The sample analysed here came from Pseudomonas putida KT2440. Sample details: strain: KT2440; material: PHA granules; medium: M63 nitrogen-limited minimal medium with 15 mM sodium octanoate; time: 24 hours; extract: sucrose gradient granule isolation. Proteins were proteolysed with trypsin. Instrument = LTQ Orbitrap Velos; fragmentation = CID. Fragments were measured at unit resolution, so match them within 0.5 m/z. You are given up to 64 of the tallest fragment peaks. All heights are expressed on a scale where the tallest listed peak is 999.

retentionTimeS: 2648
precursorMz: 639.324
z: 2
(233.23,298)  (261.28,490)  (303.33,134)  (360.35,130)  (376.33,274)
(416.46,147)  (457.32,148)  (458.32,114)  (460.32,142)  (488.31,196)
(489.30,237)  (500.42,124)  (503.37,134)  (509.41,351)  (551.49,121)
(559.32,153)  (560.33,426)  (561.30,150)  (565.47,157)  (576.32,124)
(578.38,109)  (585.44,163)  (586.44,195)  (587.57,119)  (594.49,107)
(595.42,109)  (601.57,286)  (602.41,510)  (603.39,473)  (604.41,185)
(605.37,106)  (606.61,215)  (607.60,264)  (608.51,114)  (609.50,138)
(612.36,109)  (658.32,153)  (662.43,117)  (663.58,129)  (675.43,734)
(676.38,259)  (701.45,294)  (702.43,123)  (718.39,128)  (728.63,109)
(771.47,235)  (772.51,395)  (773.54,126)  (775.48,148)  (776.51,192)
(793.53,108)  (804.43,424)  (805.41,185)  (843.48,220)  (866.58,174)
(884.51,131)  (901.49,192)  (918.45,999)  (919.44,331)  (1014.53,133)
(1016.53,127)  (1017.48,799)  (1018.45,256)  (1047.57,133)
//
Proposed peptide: FLVNEDGSLGAR (prob. 99%)
Chemical formula: C55H88N16O19 | Calculated monoisotopic mass: 1276.6412 Da | Matched intensity: 49% | Protein match: 3-methylmercaptopropionyl-CoA dehydrogenase (PP_0370, Q88QW4) | Order not fixed by the main ion series: F1-L2, S8-L9, G10-R12
Interpreted peaks: [(918.45, "y9"), (1017.48, "y10"), (675.43, "y7"), (261.28, "b2"), (560.33, "y6"), (804.43, "y8"), (509.41, "y10++"), (919.44, "y9 isotope"), (233.23, "a2"), (676.38, "y7 isotope"), (1018.45, "y10 isotope"), (901.49, "y9-NH3"), (805.41, "y8 isotope"), (585.44, "b5-H2O"), (658.32, "y7-NH3"), (561.30, "y6 isotope"), (775.48, "b7"), (457.32, "b4-NH3"), (303.33, "y3"), (503.37, "y5"), (1014.53, "b10-H2O"), (360.35, "b3"), (718.39, "b6")]